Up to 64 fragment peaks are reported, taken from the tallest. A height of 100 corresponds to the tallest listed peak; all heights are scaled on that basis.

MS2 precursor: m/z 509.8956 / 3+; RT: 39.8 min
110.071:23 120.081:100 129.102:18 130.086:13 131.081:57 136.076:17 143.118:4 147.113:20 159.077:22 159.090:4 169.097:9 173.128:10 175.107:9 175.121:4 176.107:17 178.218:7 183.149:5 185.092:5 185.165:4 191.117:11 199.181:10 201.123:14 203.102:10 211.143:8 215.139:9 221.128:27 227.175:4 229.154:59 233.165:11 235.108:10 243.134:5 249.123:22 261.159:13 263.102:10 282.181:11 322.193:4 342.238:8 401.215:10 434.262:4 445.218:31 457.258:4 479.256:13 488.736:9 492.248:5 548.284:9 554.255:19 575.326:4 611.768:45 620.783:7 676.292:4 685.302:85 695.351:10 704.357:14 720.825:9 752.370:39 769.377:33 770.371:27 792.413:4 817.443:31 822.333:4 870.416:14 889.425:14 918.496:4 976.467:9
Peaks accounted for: 401.215 is y3 +PRE; 548.284 is y4 +F; 695.351 is y5 +F; 752.370 is y6 +G; 889.425 is y7 +H; 445.218 is y7++; 976.467 is y8 +S; 488.736 is y8++; 554.255 is y9++ +M; 611.768 is y10++ +D; 685.302 is y11++ +F; 720.825 is y12++ +A; 159.077 is b2 +SA; 676.292 is y11-H2O++; 131.081 is a2; 235.108 is internal-FD-CO; 263.102 is internal-FD; 110.071 is imm H; 120.081 is imm F
Sequences that fit:
- SAFDMSHGFFPRE [99%]
Elemental formula: C69H94N18O20S; Explained intensity: 49%; Bond coverage: 10 of 12; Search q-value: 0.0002; Cleavage: one end was not made by the enzyme; Stretches of unproven order: P11-E13

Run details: Experimental condition: run type: standard; material: synthetic tryptic peptide pool. Acquired on Orbitrap Fusion ETD with HCD. No biological sample was used; the peptides were synthesised.